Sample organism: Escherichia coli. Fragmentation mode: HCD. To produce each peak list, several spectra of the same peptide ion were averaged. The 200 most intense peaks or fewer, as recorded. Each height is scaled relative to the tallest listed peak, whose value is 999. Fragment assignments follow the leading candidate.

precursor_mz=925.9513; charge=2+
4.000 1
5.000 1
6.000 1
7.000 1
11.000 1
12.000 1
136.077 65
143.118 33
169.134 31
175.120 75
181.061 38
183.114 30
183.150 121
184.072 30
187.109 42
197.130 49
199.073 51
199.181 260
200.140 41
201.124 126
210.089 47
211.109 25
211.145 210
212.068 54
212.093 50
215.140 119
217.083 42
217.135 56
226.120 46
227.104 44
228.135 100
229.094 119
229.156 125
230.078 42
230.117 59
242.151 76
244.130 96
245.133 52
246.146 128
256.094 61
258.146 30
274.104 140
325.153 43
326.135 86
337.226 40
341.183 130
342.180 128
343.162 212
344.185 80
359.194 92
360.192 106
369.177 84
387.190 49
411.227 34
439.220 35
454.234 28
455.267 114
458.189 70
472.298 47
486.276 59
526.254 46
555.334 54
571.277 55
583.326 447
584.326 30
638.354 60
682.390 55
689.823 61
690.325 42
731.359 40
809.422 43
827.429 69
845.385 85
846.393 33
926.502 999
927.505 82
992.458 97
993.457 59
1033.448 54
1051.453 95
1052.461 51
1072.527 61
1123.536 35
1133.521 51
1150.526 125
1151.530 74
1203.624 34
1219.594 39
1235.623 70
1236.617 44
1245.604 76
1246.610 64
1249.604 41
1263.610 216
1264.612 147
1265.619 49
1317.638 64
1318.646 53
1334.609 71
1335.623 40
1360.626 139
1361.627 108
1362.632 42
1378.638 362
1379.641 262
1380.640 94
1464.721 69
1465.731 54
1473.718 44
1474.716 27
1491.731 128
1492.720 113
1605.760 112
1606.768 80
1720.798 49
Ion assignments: b2-H2O 199.073, b2 217.083, y2-H2O 228.135, y2 246.146, b3-H2O 256.094, internal-SGI 258.146, b3 274.104, y3-H2O 342.180, y3-NH3 343.162, a4 359.194, y3 360.192, b4-H2O 369.177, b4 387.190, y4-H2O 455.267, y5-NH3 571.277, b12^2+ 689.823, b12^2+ iso1 690.325, b9-H2O 1033.448, b9 1051.453, b9 iso1 1052.461, b10 1150.526, b10 iso1 1151.530, a11 1235.623, a11 iso1 1236.617, b11-H2O 1245.604, b11-H2O iso1 1246.610, b11 1263.610, b11 iso1 1264.612, b11 iso2 1265.619, b12-H2O 1360.626, b12-H2O iso1 1361.627, b12-H2O iso2 1362.632, b12 1378.638, b12 iso1 1379.641, b12 iso2 1380.640, y12 1464.721, y12 iso1 1465.731, b13-H2O 1473.718, b13-H2O iso1 1474.716, b13 1491.731, b13 iso1 1492.720, b14 1605.760, b14 iso1 1606.768
First choice: ESGIFDMRDVLDLNNL - good; alternatively ESGLFDMRDVLDLNNL - speculative
Modified residues: none | Elemental formula: C79H127N21O28S | Bonds covered: 9 of 15